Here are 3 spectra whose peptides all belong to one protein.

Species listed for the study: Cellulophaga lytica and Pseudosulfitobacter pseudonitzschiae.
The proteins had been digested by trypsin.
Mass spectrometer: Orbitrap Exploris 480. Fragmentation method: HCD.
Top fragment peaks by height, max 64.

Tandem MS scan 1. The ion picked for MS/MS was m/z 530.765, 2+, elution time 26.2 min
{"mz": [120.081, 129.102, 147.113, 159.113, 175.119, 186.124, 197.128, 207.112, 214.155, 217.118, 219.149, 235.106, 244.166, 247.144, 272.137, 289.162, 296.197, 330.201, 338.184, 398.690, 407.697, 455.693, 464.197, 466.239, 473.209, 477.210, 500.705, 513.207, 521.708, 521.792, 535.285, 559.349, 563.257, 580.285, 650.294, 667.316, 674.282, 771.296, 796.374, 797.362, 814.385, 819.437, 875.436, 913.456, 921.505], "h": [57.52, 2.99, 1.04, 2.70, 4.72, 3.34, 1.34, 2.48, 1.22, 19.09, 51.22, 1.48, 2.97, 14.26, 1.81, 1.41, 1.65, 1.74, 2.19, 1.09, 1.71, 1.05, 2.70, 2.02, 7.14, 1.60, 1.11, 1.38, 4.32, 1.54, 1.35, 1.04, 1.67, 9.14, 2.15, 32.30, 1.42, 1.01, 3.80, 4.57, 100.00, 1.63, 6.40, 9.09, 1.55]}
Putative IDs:
#1 FVFSNQYR (confidence 0.99)
Peak identities:
- 120.081: F immonium
- 175.119: y1
- 207.112: FS-28 internal
- 219.149: a2
- 235.106: FS internal
- 247.144: b2
- 338.184: y2
- 398.690: y6-18^2
- 407.697: y6^2
- 466.239: y3
- 477.210: FSNQ internal
- 563.257: y4-17
- 580.285: y4
- 650.294: y5-17
- 667.316: y5
- 796.374: y6-18
- 797.362: y6-17
- 814.385: y6
- 913.456: y7

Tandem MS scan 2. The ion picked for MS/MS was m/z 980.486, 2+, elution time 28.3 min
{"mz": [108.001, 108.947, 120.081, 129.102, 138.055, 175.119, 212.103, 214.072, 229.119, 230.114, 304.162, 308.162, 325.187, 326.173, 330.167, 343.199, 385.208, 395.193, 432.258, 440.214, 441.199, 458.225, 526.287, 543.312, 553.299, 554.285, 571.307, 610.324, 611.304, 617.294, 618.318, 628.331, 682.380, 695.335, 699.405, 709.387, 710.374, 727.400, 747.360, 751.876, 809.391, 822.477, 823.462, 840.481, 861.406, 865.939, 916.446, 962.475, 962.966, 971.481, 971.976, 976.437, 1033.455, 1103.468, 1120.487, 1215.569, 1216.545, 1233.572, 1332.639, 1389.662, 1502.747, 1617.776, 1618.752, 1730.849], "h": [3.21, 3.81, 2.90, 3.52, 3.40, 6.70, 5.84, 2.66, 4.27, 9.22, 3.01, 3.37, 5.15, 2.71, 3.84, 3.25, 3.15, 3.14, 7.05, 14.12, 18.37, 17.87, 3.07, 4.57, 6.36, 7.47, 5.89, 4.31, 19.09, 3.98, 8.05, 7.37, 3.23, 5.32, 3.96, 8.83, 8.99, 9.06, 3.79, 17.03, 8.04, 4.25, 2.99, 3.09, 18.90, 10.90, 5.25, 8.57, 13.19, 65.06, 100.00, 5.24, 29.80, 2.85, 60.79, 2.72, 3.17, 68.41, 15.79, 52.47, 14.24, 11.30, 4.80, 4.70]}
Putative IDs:
#1 QTLDLGVLSGDNEGEKER (confidence 0.99)
Peak identities:
- 175.119: y1
- 212.103: b2-18
- 229.119: LD internal
- 230.114: b2
- 304.162: y2
- 325.187: b3-18
- 326.173: b3-17
- 330.167: TLD internal
- 343.199: b3
- 385.208: DLGV internal
- 432.258: y3
- 440.214: b4-18
- 441.199: b4-17
- 458.225: b4
- 543.312: a5
- 553.299: b5-18
- 554.285: b5-17
- 571.307: b5
- 610.324: b6-18
- 611.304: b6-17
- 617.294: y11^2
- 618.318: y5
- 628.331: b6
- 695.335: y13^2
- 699.405: a7
- 709.387: b7-18
- 710.374: b7-17
- 727.400: b7
- 747.360: y6
- 751.876: y14^2
- 809.391: y15^2
- 822.477: b8-18
- 823.462: b8-17
- 840.481: b8
- 861.406: y7
- 865.939: y16^2
- 971.481: prec-18^2
- 971.976: prec-17^2
- 976.437: y8
- 1033.455: y9
- 1103.468: y10-17
- 1120.487: y10
- 1215.569: y11-18
- 1216.545: y11-17
- 1233.572: y11
- 1332.639: y12
- 1389.662: y13
- 1502.747: y14
- 1617.776: y15
- 1730.849: y16

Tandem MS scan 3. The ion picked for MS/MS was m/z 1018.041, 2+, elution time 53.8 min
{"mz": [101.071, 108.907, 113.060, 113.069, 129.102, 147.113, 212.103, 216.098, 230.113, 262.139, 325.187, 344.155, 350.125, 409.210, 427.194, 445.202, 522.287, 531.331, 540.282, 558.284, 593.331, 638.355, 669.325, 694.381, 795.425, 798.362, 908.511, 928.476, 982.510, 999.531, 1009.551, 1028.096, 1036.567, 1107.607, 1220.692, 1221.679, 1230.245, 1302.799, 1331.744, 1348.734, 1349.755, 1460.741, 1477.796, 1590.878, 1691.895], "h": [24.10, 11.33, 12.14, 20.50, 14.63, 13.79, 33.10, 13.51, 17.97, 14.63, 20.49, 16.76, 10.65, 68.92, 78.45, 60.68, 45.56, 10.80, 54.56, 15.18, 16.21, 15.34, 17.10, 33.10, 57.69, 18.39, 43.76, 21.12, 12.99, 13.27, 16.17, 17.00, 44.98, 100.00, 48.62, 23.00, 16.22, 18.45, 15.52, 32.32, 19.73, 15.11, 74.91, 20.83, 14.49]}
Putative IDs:
#1 NTQTIEQLAQLTTAIFDK (confidence 0.99)
Peak identities:
- 101.071: Q immonium
- 129.102: y1-18
- 147.113: y1
- 212.103: TQ-18 internal
- 216.098: b2
- 230.113: TQ internal
- 262.139: y2
- 344.155: b3
- 409.210: y3
- 427.194: b4-18
- 445.202: b4
- 522.287: y4
- 540.282: b5-18
- 558.284: b5
- 593.331: y5
- 669.325: b6-18
- 694.381: y6
- 795.425: y7
- 798.362: b7-17
- 908.511: y8
- 928.476: b8
- 1036.567: y9
- 1107.607: y10
- 1220.692: y11
- 1331.744: y12-17
- 1348.734: y12
- 1460.741: y13-17
- 1477.796: y13
- 1590.878: y14
- 1691.895: y15

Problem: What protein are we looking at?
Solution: ATPase, P-type (Transporting), HAD superfamily, subfamily IC (Celly_2047, F0RDV8, Cellulophaga lytica).

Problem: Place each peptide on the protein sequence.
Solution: NTQTIEQLAQLTTAIFDK (483-500), FVFSNQYR (607-614), QTLDLGVLSGDNEGEKER (626-643).

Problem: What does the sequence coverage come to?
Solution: Together they cover 44 out of 791 residues (6%).